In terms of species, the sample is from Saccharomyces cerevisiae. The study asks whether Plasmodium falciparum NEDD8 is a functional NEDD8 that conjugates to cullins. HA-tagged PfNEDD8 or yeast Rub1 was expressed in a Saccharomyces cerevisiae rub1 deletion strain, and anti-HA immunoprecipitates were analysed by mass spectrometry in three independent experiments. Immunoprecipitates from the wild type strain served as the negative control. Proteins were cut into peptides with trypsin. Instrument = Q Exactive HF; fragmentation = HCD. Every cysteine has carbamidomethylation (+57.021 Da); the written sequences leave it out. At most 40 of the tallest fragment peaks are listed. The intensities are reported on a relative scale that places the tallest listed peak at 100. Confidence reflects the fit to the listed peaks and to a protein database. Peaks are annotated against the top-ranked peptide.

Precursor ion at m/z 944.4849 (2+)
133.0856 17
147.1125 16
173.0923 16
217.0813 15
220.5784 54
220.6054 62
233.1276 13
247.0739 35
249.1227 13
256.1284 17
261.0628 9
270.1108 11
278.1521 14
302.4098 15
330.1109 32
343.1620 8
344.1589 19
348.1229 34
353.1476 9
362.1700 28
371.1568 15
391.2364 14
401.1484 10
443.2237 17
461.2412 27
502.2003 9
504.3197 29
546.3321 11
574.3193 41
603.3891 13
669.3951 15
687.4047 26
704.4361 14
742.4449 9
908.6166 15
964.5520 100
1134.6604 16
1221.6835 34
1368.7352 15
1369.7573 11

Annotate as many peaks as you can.
| m/z | ion |
|---|---|
| 964.55 | y8+ |
| 574.32 | internal PYTVL |
| 247.07 | b2+ |
| 1221.68 | y11+ |
| 348.12 | b3+ |
| 330.11 | b3-H2O+ |
| 504.32 | y4+ |
| 362.17 | internal PYT |
| 461.24 | internal PYTV |
| 687.40 | y6-NH3+ |
| 344.16 | internal PYT-H2O |
| 1134.66 | y10+ |
| 147.11 | y1+ |
| 173.09 | internal TA |
| 217.08 | internal DT |
| 278.15 | y2+ |
| 704.44 | y6+ |
| 391.24 | y3+ |
| 603.39 | y5+ |
| 249.12 | internal TF |
| 401.15 | b4-H2O+ |
| 502.20 | b5-H2O+ |

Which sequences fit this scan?
MDTATFSGIPYTVLLMK (almost certain)

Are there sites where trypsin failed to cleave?
There are none.

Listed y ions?
y1, y2, y3, y4, y5, y6, y8, y10 and y11.

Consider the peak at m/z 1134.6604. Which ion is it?
m/z 1134.6604: y10+, the last 10 residues (GIPYTVLLMK), charge 1+.